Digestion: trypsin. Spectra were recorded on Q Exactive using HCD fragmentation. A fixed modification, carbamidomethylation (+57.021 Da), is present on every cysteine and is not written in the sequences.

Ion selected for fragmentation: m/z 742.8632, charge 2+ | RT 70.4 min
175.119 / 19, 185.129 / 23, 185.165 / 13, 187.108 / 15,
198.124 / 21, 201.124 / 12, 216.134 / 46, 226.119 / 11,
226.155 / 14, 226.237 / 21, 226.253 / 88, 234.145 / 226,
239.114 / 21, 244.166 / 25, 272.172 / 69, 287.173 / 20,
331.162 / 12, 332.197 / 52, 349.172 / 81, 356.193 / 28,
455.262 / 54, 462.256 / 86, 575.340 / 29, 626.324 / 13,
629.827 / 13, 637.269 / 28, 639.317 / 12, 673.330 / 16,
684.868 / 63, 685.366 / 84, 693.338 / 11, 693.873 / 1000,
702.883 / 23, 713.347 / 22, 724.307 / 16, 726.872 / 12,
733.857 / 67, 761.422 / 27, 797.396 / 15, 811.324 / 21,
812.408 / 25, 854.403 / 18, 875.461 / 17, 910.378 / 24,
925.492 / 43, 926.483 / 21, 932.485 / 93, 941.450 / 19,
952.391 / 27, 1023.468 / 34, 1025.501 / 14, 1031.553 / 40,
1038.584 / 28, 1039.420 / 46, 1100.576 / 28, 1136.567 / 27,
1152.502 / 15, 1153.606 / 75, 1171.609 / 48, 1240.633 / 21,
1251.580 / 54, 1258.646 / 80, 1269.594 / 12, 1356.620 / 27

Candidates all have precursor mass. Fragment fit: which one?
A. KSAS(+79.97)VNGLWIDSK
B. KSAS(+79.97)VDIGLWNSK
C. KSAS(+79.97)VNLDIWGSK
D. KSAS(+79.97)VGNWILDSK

Answer: D
How many b and y ions does each candidate match? 14 for A, 8 for B, 8 for C and 16 for D.

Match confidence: firm, 99%
Annotation:
mz,ion
234.15,y(2)
349.17,y(3)
462.26,y(4)
575.34,y(5)
761.42,y(6)
875.46,y(7)
932.49,y(8)
1031.55,y(9)
1269.59,y(11)
1356.62,y(12)
216.13,b(2)
287.17,b(3)
724.31,b(7)
910.38,b(8)
1023.47,b(9)
1251.58,b(11)
331.16,y(3)-H2O
1100.58,y(10)-H3PO4
1171.61,y(11)-H3PO4
1258.65,y(12)-H3PO4
629.83,y(12)-H3PO4(2+)
198.12,b(2)-H2O
356.19,b(4)-H3PO4
455.26,b(5)-H3PO4
626.32,b(7)-H3PO4
812.41,b(8)-H3PO4
925.49,b(9)-H3PO4
1038.58,b(10)-H3PO4
1153.61,b(11)-H3PO4
1240.63,b(12)-H3PO4
693.87,precursor-H3PO4(2+)
733.86,precursor-H2O(2+)